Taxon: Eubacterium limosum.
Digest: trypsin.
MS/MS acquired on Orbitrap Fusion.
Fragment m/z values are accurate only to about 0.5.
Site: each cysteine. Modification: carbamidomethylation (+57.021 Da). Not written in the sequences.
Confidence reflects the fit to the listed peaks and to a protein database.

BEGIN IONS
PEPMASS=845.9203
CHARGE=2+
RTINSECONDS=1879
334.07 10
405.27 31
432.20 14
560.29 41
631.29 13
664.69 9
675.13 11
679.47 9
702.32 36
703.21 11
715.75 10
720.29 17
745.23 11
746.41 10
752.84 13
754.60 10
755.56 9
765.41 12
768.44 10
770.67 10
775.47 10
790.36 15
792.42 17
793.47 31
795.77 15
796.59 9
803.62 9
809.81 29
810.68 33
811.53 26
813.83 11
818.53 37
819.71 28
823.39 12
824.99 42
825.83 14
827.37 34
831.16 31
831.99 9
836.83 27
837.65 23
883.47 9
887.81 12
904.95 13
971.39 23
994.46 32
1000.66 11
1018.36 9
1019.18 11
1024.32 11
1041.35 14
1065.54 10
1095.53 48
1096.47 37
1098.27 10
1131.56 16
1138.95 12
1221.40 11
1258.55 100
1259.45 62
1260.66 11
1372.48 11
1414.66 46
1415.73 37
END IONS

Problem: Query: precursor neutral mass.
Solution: The neutral mass is 1689.826 Da, from (m/z − 1.00728) × 2.

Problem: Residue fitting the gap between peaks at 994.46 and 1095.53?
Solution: The match is threonine (T): gap 101.07, residue mass 101.05.

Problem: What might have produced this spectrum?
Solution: YIGVYTYEAAGALGDK, very high, 99%

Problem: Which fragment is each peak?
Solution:
334.07  b3
405.27  a4
432.20  y4
560.29  y6
631.29  y7
679.47  y13^2+ or b6-18
702.32  y8
703.21  y8 isotope
836.83  precursor-18^2+
971.39  b8-18
994.46  y10
1095.53  y11
1096.47  y11 isotope
1131.56  b10
1258.55  y12
1259.45  y12 isotope
1414.66  y14
1415.73  y14 isotope

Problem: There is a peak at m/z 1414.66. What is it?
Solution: At m/z 1414.66: y14, corresponding to the last 14 residues (GVYTYEAAGALGDK), charge 1+.

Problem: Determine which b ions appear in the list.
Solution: b3 and b10.

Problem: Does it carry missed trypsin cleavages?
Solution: The peptide contains none.

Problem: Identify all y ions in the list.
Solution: y4, y6, y7, y8, y10, y11, y12 and y14.